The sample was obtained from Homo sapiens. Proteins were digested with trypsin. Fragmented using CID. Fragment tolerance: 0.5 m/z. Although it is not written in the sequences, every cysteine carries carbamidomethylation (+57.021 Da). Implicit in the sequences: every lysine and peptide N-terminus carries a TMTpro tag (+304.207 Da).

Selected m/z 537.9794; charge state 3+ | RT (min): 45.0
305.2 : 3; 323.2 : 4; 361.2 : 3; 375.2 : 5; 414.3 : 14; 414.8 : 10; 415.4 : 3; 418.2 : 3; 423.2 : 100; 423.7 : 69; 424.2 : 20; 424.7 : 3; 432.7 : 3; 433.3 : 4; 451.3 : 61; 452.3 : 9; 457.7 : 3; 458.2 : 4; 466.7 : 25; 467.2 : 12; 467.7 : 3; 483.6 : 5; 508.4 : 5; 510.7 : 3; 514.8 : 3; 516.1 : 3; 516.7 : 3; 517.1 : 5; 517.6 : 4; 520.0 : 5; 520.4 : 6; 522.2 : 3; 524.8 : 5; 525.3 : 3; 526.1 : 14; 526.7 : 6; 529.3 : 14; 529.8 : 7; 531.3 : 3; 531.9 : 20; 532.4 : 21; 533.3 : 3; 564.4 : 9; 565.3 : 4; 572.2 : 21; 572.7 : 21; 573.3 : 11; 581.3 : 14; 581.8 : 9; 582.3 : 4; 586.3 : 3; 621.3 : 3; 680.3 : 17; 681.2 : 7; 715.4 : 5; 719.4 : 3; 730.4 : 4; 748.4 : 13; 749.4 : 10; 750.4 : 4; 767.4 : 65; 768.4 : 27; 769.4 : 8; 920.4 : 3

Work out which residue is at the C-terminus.
That is lysine (K).

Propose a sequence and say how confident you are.
M[Oxidation]VESPPSLK
Est. probability: 99%

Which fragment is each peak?
414.3 y5-H2O++
423.2 y5++
432.7 b5++
451.3 y1
466.7 y6++
524.8 b7++
531.3 y7++
564.4 y2
565.3 y2 iso1
581.8 b8++
680.3 b3
681.2 b3 iso1
748.4 y4
767.4 b4
768.4 b4 iso1

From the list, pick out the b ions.
b3, b4, b5, b7 and b8.